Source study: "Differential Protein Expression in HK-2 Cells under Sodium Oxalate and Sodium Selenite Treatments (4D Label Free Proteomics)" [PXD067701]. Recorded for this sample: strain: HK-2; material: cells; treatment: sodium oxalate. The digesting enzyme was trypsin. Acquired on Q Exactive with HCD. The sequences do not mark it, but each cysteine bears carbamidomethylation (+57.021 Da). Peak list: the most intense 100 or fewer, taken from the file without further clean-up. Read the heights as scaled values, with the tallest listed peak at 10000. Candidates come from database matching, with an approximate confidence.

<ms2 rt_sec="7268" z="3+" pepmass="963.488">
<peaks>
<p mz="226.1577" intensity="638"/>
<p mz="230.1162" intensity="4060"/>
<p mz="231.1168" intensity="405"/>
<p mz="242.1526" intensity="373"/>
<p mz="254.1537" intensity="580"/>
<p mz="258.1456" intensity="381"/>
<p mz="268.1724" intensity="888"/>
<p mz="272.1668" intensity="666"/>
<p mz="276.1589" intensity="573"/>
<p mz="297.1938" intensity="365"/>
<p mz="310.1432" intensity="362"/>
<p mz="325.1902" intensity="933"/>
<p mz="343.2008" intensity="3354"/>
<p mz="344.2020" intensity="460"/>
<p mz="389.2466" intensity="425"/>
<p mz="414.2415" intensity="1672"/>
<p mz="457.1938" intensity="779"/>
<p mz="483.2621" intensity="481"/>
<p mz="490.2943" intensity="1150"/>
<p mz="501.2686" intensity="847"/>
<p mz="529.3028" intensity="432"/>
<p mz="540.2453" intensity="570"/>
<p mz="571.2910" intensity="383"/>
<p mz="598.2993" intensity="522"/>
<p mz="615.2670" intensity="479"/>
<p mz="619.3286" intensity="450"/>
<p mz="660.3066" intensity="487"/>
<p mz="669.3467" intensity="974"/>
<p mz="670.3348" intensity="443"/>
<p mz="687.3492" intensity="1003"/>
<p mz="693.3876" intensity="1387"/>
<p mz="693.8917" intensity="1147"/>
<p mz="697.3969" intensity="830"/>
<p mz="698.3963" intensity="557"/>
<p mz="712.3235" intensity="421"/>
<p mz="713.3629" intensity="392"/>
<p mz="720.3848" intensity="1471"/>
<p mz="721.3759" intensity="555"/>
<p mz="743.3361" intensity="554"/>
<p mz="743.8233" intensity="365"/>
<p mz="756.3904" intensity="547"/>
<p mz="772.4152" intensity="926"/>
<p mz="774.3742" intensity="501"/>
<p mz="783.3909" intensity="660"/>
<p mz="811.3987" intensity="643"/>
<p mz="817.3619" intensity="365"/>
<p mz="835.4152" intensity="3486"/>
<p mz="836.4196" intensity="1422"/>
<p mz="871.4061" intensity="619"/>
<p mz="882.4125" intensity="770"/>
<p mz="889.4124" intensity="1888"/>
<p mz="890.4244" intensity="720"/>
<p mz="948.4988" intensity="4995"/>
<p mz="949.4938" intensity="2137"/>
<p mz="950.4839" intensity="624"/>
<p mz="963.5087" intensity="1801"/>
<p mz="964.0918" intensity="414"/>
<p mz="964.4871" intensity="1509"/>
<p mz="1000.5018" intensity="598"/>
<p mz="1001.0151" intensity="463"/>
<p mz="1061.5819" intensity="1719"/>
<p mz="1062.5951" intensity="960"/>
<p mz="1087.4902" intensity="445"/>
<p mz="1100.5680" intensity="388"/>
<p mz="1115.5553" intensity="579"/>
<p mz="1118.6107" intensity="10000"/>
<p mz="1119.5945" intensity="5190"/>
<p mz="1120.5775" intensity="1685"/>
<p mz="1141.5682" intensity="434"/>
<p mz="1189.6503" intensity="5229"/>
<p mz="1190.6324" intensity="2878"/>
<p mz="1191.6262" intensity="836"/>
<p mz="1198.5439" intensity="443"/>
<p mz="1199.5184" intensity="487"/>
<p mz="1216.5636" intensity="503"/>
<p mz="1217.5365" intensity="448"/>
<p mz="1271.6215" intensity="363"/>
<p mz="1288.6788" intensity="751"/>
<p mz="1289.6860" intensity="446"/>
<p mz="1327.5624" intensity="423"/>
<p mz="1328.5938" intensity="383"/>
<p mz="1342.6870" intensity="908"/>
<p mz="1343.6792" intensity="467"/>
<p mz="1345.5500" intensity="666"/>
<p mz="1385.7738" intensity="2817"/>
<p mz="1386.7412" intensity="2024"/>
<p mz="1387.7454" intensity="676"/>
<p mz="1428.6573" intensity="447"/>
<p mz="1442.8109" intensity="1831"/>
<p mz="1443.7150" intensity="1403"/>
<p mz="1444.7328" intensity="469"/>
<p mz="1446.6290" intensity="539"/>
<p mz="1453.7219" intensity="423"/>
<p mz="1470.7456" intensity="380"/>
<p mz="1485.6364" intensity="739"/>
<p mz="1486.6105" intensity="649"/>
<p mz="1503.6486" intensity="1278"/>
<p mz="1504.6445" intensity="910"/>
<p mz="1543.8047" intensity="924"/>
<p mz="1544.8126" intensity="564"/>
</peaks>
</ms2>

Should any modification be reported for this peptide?
No, none.

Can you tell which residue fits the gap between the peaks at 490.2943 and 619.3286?
The match is glutamate (E): gap 129.0343, residue mass 129.0426.

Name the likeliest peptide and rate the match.
- TQLASWSDPTEETGPVAGILDTETLEK (confidence 99%)

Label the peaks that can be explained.
ion	m/z
y10	1118.6107
y11	1189.6503
y8	948.4988
b2	230.1162
y7	835.4152
b3	343.2008
y13	1385.7738
y8 iso1	949.4938
b8	889.4124
y14	1442.8109
y9	1061.5819
b4	414.2415
y6	720.3848
y7 iso1	836.4196
y13 2+	693.3876
b14	1503.6486
y4	490.2943
y13 2+ iso1	693.8917
b6	687.3492
b6-H2O	669.3467
b3-H2O	325.1902
y15 2+	772.4152
y15	1543.8047
b14 iso1	1504.6445
b5	501.2686
int PTEE	457.1938
y12	1288.6788
b14-H2O	1485.6364
b14-NH3	1486.6105
b8-H2O	871.4061
y19 2+	1000.5018
int GPV	254.1537
y2	276.1589
y15 iso1	1544.8126
b13	1446.6290
b11	1216.5636
b7	774.3742
b11-NH3	1199.5184
b5-H2O	483.2621
int PTEETG	615.2670
b3 iso1	344.2020
y5	619.3286
b13-H2O	1428.6573
y12 iso1	1289.6860
b10	1087.4902
b6-NH3	670.3348
b11-H2O	1198.5439
y3	389.2466
b12-H2O	1327.5624
b2 iso1	231.1168
y10-H2O	1100.5680
b12-NH3	1328.5938
y2-H2O	258.1456
int QL	242.1526

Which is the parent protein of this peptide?
Plectin (PLEC, Q15149), residues 4402 to 4428.

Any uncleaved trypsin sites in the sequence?
Missed sites: 0.

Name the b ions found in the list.
b2, b3, b4, b5, b6, b7, b8, b10, b11, b13 and b14.

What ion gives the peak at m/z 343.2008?
Ion: b3. m/z: 343.2008. Corresponds to the first 3 residues (TQL), charge 1+.